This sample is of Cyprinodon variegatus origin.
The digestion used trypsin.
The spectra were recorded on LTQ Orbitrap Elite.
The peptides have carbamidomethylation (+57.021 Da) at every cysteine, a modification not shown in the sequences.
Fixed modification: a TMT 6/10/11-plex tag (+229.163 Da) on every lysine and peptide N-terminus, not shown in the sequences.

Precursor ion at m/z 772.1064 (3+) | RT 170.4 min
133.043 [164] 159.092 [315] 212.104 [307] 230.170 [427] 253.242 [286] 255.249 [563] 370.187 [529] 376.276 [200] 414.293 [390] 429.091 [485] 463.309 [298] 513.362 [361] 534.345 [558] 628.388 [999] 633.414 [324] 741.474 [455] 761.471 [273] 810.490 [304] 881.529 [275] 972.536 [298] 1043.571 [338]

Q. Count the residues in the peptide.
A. Length: 18 residues.

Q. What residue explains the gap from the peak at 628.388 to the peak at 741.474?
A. The match is leucine or isoleucine (L/I): gap 113.086, residue mass 113.084.

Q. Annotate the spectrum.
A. 376.276 y1 +K, 463.309 y2 +S, 534.345 y3 +A, 633.414 y4 +V, 761.471 y5 +Q, 414.293 b2 +AL, 513.362 b3 +V, 628.388 b4 +D, 741.474 b5 +L, 972.536 b7 +CA, 1043.571 b8 +A, 212.104 internal PGG, 133.043 immonium C(cam), 159.092 immonium W, 230.170 intact tag

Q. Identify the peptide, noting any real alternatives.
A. ALVDLCAAPGGWLQVASK
Confidence: confident